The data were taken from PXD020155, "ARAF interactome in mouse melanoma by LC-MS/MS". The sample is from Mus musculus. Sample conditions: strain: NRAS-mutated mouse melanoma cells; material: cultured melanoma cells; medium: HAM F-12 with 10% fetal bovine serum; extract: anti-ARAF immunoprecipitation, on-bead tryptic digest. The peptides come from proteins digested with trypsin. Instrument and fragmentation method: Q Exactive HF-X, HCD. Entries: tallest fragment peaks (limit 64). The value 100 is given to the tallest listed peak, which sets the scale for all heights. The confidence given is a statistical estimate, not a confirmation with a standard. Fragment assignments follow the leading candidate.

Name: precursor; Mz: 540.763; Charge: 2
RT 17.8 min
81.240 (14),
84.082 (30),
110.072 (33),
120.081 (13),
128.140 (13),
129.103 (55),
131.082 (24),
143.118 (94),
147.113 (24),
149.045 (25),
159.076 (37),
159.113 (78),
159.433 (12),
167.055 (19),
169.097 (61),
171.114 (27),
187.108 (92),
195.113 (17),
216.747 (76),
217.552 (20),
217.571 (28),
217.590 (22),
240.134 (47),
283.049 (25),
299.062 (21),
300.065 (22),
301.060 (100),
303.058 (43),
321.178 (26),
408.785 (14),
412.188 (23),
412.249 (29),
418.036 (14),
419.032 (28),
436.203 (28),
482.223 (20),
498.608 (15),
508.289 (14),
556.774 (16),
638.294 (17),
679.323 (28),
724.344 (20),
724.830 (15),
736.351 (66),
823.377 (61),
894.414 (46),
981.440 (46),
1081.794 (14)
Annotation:
147.113	y1
321.178	y3
436.203	y4
679.323	y7
736.351	y8
823.377	y9
412.188	y9²⁺
894.414	y10
981.440	y11
187.108	b2
129.103	y1-H2O
482.223	y11-H2O²⁺
169.097	b2-H2O
240.134	b3-H2O
159.113	a2
131.082	internal SA-CO
159.076	internal SA
84.082	imm. K-NH3
Top candidate: VSASGGSVDSSK, probability 99%
Modifications: none; Theoretical neutral mass: 1079.5095 Da; Intensity explained: 49%; Backbone bonds with an ion: 8 of 11